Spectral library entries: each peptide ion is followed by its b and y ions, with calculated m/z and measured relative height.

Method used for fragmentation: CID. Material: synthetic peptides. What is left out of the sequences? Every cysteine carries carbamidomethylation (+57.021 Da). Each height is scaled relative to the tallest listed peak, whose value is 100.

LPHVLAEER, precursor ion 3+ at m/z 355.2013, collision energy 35
175.12, 2 (y1+)
252.62, 4 (y4++)
280.68, 7 (b5++)
304.16, 9 (y2+)
309.17, 4 (y5++)
316.20, 2 (b6++)
348.20, 3 (b3+)
380.72, 1 (b7++)
427.23, 5 (y7++)
433.20, 12 (y3+)
447.27, 13 (b4+)
475.76, 100 (y8++)
504.24, 22 (y4+)
560.36, 2 (b5+)
617.33, 3 (y5+)
631.39, 1 (b6+)
716.39, 2 (y6+)

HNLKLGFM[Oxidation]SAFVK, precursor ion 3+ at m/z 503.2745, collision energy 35
147.11, 4 (y1+)
183.10, 2 (b3++)
197.13, 1 (y3++)
232.65, 6 (y4++)
246.18, 8 (y2+)
247.15, 5 (b4++)
252.11, 2 (b2+)
276.16, 3 (y5++)
303.69, 49 (b5++)
332.20, 7 (b6++)
349.68, 19 (y6++)
365.19, 2 (b3+)
393.25, 20 (y3+)
405.73, 62 (b7++)
423.21, 54 (y7++)
451.73, 39 (y8++)
464.29, 17 (y4+)
479.25, 60 (b8++)
493.29, 29 (b4+)
508.27, 5 (y9++)
522.77, 7 (b9++)
551.32, 89 (y5+)
558.29, 17 (b10++)
572.32, 2 (y10++)
606.37, 44 (b5+)
631.82, 44 (b11++)
663.39, 29 (b6+)
681.36, 69 (b12++)
698.35, 100 (y6+)
810.46, 15 (b7+)
845.42, 14 (y7+)
902.44, 78 (y8+)
1015.53, 7 (y9+)

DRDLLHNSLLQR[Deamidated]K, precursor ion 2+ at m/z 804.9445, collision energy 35
272.14, 2 (b2+)
304.20, 7 (y2+)
375.70, 2 (b6++)
387.16, 24 (b3+)
432.26, 4 (y3+)
476.24, 2 (b8++)
498.78, 3 (y8++)
500.25, 12 (b4+)
532.78, 21 (b9++)
545.34, 10 (y4+)
555.32, 2 (y9++)
589.32, 19 (b10++)
611.87, 3 (y10++)
613.33, 37 (b5+)
653.35, 66 (b11++)
658.42, 8 (y5+)
669.38, 2 (y11++)
731.89, 15 (b12++)
745.46, 16 (y6+)
747.43, 100 (y12++)
750.39, 45 (b6+)
859.50, 19 (y7+)
864.43, 22 (b7+)
951.46, 10 (b8+)
996.56, 14 (y8+)
1064.55, 32 (b9+)
1109.64, 10 (y9+)
1177.63, 71 (b10+)
1222.73, 11 (y10+)
1305.69, 38 (b11+)
1337.75, 3 (y11+)
1462.78, 5 (b12+)

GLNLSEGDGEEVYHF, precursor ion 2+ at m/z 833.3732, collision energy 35
285.16, 15 (b3+)
303.15, 4 (y2+)
398.24, 15 (b4+)
466.21, 38 (y3+)
485.27, 17 (b5+)
498.21, 5 (y8++)
526.72, 2 (y9++)
565.28, 39 (y4+)
614.31, 24 (b6+)
634.76, 17 (y11++)
671.34, 7 (b7+)
691.30, 3 (y12++)
694.32, 39 (y5+)
748.32, 76 (y13++)
750.83, 83 (b14++)
786.36, 49 (b8+)
823.36, 8 (y6+)
880.38, 40 (y7+)
972.43, 8 (b10+)
995.41, 28 (y8+)
1052.43, 100 (y9+)
1101.47, 24 (b11+)
1181.47, 30 (y10+)
1200.54, 7 (b12+)
1268.51, 68 (y11+)
1363.60, 9 (b13+)
1381.59, 14 (y12+)
1495.63, 4 (y13+)

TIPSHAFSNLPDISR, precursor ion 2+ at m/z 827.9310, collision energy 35
375.24, 3 (y3+)
587.31, 8 (y5+)
607.32, 1 (b6+)
628.82, 7 (y11++)
700.40, 2 (y6+)
720.87, 100 (y13++)
754.39, 1 (b7+)
777.41, 1 (y14++)
814.44, 2 (y7+)
901.47, 6 (y8+)
955.46, 1 (b9+)
1048.54, 10 (y9+)
1068.55, 4 (b10+)
1119.58, 7 (y10+)
1280.63, 2 (b12+)
1440.72, 3 (y13+)

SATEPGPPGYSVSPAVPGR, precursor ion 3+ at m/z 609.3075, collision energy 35
298.68, 37 (y6++)
329.19, 27 (y3+)
342.20, 37 (y7++)
389.17, 7 (b4+)
428.26, 10 (y4+)
499.30, 10 (y5+)
545.29, 3 (y11++)
593.81, 7 (y12++)
596.35, 100 (y6+)
642.34, 3 (y13++)
683.38, 53 (y7+)
719.38, 53 (y15++)
782.45, 3 (y8+)
869.48, 3 (y9+)
1143.53, 3 (b12+)

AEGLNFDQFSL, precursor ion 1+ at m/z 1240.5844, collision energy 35
485.24, 4 (b5+)
632.30, 12 (b6+)
747.33, 29 (b7+)
756.36, 8 (y6+)
870.40, 21 (y7+)
875.39, 32 (b8+)
983.48, 4 (y8+)
1022.46, 100 (b9+)
1040.50, 29 (y9+)
1109.49, 59 (b10+)
1169.55, 4 (y10+)